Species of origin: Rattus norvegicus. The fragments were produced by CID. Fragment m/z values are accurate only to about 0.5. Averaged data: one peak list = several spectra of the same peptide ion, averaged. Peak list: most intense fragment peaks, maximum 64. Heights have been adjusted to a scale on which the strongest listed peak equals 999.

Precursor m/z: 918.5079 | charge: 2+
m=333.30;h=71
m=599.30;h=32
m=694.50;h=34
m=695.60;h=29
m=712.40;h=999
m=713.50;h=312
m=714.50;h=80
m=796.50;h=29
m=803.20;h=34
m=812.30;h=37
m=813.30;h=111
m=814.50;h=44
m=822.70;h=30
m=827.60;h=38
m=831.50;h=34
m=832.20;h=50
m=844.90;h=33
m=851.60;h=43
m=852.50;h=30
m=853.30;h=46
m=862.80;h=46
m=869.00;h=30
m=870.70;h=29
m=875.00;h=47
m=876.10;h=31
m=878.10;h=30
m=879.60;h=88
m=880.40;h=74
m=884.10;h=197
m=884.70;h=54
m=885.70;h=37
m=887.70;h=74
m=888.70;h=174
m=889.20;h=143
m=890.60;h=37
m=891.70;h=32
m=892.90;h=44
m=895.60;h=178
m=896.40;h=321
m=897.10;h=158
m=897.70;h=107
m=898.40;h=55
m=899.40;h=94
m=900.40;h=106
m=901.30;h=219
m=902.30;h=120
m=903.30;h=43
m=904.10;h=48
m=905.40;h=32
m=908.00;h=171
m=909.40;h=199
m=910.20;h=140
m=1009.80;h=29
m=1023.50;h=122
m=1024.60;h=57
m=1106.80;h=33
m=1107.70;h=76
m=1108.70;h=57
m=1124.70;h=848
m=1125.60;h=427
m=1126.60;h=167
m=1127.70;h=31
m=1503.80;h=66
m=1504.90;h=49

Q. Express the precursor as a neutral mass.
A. 1835.001 Da = 2 × (m/z − 1.00728).

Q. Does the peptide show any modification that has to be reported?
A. Negative.

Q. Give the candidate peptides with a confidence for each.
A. SKINTLRPVDLHETGR, 0.99

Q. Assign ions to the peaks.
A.
ion	m/z
y(3)	333.30
y(5)	599.30
y(6)	712.40
y(9)	1023.50
y(15)++	875.00
b(7)	813.30
b(10)	1124.70
b(13)	1503.80
b(7)-NH3	796.50
b(10)-NH3	1107.70
y(6) iso1	713.50
y(9) iso1	1024.60
b(10)-NH3 iso1	1108.70
b(10) iso1	1125.60
b(13) iso1	1504.90

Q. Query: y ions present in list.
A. y3, y5, y6, y9 and y15.

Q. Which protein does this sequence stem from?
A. NXPE family member 4 (Nxpe4, Q5XI89), residues 361 to 376.